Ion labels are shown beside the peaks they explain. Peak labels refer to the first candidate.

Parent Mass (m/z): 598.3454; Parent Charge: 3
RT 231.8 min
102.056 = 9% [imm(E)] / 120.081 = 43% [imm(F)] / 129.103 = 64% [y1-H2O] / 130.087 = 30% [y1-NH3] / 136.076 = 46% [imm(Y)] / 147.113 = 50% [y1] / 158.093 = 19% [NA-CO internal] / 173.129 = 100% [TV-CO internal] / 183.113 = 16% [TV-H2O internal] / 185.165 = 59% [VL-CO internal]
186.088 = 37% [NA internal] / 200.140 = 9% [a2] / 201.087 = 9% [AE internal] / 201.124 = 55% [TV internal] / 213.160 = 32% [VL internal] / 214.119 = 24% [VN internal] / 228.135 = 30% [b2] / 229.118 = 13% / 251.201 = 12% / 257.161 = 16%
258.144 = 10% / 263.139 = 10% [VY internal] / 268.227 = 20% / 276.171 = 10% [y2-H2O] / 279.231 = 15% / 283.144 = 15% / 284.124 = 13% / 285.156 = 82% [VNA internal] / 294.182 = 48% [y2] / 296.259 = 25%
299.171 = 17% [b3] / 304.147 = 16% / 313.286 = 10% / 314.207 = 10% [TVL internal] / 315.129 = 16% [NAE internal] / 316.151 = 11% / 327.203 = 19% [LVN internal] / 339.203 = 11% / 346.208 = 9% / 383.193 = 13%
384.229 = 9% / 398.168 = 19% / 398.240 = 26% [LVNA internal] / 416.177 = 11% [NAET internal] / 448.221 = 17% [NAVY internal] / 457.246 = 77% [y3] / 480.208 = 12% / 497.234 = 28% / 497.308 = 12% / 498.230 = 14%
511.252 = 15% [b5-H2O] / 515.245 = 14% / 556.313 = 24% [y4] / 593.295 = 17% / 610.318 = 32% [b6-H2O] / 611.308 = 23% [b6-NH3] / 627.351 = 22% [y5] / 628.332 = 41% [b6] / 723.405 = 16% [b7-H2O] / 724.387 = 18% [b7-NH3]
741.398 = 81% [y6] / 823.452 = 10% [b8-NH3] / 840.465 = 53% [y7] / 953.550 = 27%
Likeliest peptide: INAETVLVLVNAVYFK [near certain]
Chemical formula: C85H137N19O23
Monoisotopic mass: 1792.0135 Da
Matched intensity: 78%
Protein: Serpin B12 (SERPINB12, Q96P63)
Location: 179-194
Protein's organism: Homo sapiens
Neutral mass: 1792.014 Da
Order not shown by the fragments: I1-N2, E4-V6, L7-L9

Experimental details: Material from Homo sapiens was analysed. Conditions of this sample: material: peripheral blood mononuclear cells; treatment: inflammatory stimulation plus dexamethasone; extract: cytoplasmic proteins. Fragmentation: HCD.